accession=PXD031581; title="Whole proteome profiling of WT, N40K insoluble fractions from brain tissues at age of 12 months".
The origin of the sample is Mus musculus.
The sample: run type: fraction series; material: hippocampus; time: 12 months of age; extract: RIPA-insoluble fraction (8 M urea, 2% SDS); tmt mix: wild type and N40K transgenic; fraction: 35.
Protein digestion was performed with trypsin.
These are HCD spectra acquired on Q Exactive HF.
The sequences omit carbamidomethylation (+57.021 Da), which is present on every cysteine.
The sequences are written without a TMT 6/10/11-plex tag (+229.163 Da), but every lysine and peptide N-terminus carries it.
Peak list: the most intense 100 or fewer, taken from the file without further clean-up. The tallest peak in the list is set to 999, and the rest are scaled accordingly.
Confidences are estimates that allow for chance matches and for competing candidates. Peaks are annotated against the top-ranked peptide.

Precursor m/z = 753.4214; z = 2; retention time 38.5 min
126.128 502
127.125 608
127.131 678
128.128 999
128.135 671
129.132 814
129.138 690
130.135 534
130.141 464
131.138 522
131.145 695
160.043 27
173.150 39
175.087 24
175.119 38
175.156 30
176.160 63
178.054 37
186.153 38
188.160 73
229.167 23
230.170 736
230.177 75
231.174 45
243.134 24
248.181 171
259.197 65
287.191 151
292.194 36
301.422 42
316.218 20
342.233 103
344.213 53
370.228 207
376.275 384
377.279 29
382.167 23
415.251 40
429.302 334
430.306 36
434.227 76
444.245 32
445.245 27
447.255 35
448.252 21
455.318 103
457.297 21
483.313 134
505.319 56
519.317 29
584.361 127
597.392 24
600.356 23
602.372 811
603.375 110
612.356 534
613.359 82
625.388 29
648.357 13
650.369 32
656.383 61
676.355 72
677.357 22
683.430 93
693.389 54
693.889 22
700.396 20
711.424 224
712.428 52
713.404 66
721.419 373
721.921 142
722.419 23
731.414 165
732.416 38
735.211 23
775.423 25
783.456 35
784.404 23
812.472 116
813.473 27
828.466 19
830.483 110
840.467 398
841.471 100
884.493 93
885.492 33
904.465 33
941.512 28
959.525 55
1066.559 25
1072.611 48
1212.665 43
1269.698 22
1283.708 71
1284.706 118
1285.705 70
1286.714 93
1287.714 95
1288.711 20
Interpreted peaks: 376.275 is y1 +K, 505.319 is y2 +E, 602.372 is y3 +P, 731.414 is y4 +E, 830.483 is y5 +V, 959.525 is y6 +E, 1072.611 is y7 +I, 287.191 is b1 +G, 434.227 is b2 +M[Oxidation], 676.355 is b4 +IE, 775.423 is b5 +V, 904.465 is b6 +E, 584.361 is y3-H2O, 713.404 is y4-H2O, 812.472 is y5-H2O, 941.512 is y6-H2O, 370.228 is b2-CH4SO, 483.313 is b3-CH4SO, 612.356 is b4-CH4SO, 711.424 is b5-CH4SO, 840.467 is b6-CH4SO, 1066.559 is b8-CH4SO, 259.197 is a1, 519.317 is a3, 648.357 is a4, 721.419 is precursor-CH4SO++, 230.170 is whole tag, 126.128 is reporter ion, 127.125 is reporter ion, 127.131 is reporter ion, 128.128 is reporter ion, 128.135 is reporter ion, 129.132 is reporter ion, 129.138 is reporter ion, 130.135 is reporter ion, 130.141 is reporter ion, 131.138 is reporter ion, 131.145 is reporter ion, 231.174 is whole tag M+1, 377.279 is y1 M+1, 603.375 is y3 M+1, 613.359 is b4-CH4SO M+1, 677.357 is b4 M+1, 712.428 is b5-CH4SO M+1, 721.921 is precursor-CH4SO++ M+1, 722.419 is precursor-CH4SO++ M+2, 732.416 is y4 M+1, 813.473 is y5-H2O M+1, 841.471 is b6-CH4SO M+1
Top hit: GM[Oxidation]IEVEPEK - almost certain
PTMs: oxidation on M2
Chemical formula: C60[13C]8H114N12[15N]2O21S
Calculated monoisotopic mass: 1504.8213 Da
Precursor mass error: +4.6 ppm
Bond coverage: 8 of 8
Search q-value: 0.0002
Protein match: Serine/threonine-protein kinase BRSK1 (Brsk1, Q5RJI5)
Position in protein: 264-272
Precursor neutral mass: 1504.828 Da
Order not fixed by the main ion series: none